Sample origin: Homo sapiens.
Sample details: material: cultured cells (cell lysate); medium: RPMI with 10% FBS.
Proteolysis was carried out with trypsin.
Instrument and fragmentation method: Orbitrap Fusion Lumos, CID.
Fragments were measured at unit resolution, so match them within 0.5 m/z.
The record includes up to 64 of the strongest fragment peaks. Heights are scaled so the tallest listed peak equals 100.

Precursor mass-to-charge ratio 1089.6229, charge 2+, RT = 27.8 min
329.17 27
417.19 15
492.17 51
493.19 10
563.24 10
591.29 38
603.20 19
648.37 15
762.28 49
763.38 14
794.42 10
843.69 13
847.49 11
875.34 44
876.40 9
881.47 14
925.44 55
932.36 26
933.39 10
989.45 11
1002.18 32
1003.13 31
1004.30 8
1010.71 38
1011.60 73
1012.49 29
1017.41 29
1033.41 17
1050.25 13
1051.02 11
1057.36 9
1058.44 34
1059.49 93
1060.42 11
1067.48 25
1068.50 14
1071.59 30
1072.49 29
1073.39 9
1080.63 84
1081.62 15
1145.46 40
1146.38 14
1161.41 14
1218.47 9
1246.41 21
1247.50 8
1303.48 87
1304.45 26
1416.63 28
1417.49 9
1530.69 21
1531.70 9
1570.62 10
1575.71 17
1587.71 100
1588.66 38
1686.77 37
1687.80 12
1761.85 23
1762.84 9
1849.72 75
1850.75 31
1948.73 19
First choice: (tmt)-VYVGNLGTGAGK(tmt)GELER
Probability: 0.99
Modified residues: a TMT 6/10/11-plex tag on the N-terminus and a TMT 6/10/11-plex tag on K12
Elemental formula: C90[13C]8H162N24[15N]2O29
Mass error: +4.7 ppm
Share of listed intensity explained: 68%
Backbone bonds with an ion: 12 of 16
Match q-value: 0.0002
Protein match: Serine/arginine-rich splicing factor 7 (SRSF7, Q16629)
Position in protein: 13-29
Protein's organism: Homo sapiens
Annotation:
  417.19 y3
  603.20 y5
  1017.41 y7
  1145.46 y9
  1246.41 y10
  1303.48 y11
  1416.63 y12
  1530.69 y13
  1587.71 y14
  794.42 y14++
  1686.77 y15
  1849.72 y16
  925.44 y16++
  329.17 b1
  492.17 b2
  591.29 b3
  648.37 b4
  762.28 b5
  875.34 b6
  932.36 b7
  1033.41 b8
  1161.41 b10
  1218.47 b11
  1575.71 b12
  1761.85 b14
  881.47 b14++
  1570.62 y14-NH3
  563.24 a3
  1080.63 precursor-H2O++
  493.19 b2 13C
  763.38 b5 13C
  876.40 b6 13C
  933.39 b7 13C
  1146.38 y9 13C
  1247.50 y10 13C
  1304.45 y11 13C
  1417.49 y12 13C
  1531.70 y13 13C
  1588.66 y14 13C
  1687.80 y15 13C
  1762.84 b14 13C
  1850.75 y16 13C